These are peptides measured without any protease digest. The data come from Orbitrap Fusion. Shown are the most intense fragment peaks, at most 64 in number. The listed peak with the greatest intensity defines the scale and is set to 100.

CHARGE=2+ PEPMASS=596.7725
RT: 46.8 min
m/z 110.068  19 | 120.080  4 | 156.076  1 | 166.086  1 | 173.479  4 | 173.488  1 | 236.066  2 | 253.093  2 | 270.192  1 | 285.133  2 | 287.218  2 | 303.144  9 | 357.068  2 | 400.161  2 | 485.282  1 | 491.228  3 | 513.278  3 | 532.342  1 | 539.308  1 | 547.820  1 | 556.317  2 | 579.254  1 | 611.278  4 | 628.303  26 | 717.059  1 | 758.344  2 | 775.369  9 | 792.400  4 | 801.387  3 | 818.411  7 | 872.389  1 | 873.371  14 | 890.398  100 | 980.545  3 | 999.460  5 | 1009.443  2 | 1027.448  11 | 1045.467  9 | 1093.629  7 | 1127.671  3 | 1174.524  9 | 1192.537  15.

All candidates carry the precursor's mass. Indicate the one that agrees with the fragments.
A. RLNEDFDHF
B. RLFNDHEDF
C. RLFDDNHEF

Final answer: A, RLNEDFDHF.

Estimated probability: 99%
Fragment ions: 890.398 is b7; 628.303 is b5; 1192.537 is precursor; 873.371 is b7-NH3; 1027.448 is b8; 775.369 is b6; 303.144 is y2; 999.460 is a8; 120.080 is immonium F; 611.278 is b5-NH3; 513.278 is b4; 253.093 is internal DH; 285.133 is y2-H2O; 400.161 is y3-H2O; 1009.443 is b8-H2O; 758.344 is b6-NH3; 485.282 is a4; 872.389 is b7-H2O; 166.086 is y1; 270.192 is b2